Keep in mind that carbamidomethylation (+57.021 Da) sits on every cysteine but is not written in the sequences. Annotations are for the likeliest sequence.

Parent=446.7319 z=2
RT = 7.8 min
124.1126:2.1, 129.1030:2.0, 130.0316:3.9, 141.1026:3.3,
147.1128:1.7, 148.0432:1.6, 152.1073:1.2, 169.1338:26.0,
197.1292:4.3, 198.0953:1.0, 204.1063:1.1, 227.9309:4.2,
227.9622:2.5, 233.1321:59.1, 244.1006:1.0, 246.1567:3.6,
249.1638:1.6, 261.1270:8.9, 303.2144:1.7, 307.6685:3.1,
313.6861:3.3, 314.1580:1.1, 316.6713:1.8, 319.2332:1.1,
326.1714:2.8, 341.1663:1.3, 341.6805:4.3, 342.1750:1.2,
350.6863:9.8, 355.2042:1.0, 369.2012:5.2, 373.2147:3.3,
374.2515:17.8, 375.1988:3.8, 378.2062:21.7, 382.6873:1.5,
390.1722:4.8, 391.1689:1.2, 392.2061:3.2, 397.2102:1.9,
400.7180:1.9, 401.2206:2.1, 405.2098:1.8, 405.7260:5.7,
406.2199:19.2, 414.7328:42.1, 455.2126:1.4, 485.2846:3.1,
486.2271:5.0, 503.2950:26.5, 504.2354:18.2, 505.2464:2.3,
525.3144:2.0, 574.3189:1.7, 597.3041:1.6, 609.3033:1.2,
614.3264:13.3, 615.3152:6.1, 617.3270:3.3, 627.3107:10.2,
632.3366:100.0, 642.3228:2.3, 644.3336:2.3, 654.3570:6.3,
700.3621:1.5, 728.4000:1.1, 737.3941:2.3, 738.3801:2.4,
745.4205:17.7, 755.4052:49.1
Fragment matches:
| m/z | ion |
|---|---|
| 147.1128 | y1 +K |
| 303.2144 | y2 +R |
| 374.2515 | y3 +A |
| 503.2950 | y4 +E |
| 632.3366 | y5 +E |
| 316.6713 | y5 2+ |
| 745.4205 | y6 +I |
| 373.2147 | y6 2+ |
| 261.1270 | b2 +M[Oxidation]I |
| 390.1722 | b3 +E |
| 129.1030 | y1-H2O |
| 485.2846 | y4-H2O |
| 614.3264 | y5-H2O |
| 615.3152 | y5-NH3 |
| 307.6685 | y5-H2O 2+ |
| 728.4000 | y6-NH3 |
| 197.1292 | b2-CH4SO |
| 326.1714 | b3-CH4SO |
| 455.2126 | b4-CH4SO |
| 233.1321 | a2 |
| 414.7328 | parent-CH4SO 2+ |
Suggested sequence: M[Oxidation]IEEARK (secure)
Modified residues: oxidation on M1
Monoisotopic mass: 891.4484 Da
Precursor mass error: +0.9 ppm
Bond coverage: 6 of 6
Precursor neutral mass: 891.449 Da

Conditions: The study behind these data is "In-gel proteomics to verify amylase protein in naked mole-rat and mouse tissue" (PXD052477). The study covers Mus musculus and Heterocephalus glaber. Enzyme used for proteolysis: trypsin. These are HCD spectra acquired on Orbitrap Exploris 480.